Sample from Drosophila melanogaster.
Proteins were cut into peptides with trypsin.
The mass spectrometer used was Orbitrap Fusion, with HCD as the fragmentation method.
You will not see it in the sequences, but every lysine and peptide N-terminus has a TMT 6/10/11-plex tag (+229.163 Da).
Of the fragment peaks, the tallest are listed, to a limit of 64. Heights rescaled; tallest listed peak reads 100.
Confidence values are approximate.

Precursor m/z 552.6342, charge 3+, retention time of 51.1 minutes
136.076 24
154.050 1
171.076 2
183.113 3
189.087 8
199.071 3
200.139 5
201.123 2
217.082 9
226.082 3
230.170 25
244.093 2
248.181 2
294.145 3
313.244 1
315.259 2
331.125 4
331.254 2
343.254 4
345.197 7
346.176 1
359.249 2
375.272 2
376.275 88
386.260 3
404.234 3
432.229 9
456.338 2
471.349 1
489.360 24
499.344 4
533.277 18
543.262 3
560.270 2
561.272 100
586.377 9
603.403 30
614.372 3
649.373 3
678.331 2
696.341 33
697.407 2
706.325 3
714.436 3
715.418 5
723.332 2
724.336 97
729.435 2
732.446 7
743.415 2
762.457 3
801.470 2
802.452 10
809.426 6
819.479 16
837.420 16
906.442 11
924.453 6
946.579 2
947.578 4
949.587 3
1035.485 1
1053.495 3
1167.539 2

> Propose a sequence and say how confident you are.
DSEYISENIK, 0.99

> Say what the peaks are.
376.275: y1 | 489.360: y2 | 603.403: y3 | 732.446: y4 | 819.479: y5 | 345.197: b1 | 432.229: b2 | 561.272: b3 | 724.336: b4 | 837.420: b5 | 924.453: b6 | 1053.495: b7 | 1167.539: b8 | 359.249: y1-NH3 | 471.349: y2-H2O | 586.377: y3-NH3 | 714.436: y4-H2O | 715.418: y4-NH3 | 801.470: y5-H2O | 802.452: y5-NH3 | 543.262: b3-H2O | 706.325: b4-H2O | 906.442: b6-H2O | 1035.485: b7-H2O | 404.234: a2 | 533.277: a3 | 696.341: a4 | 809.426: a5 | 183.113: int IS-H2O | 189.087: int SE-CO | 199.071: int SE-H2O | 201.123: int IS | 217.082: int SE | 226.082: int EN-H2O | 244.093: int EN | 331.125: int SEN | 136.076: Y immonium | 230.170: intact tag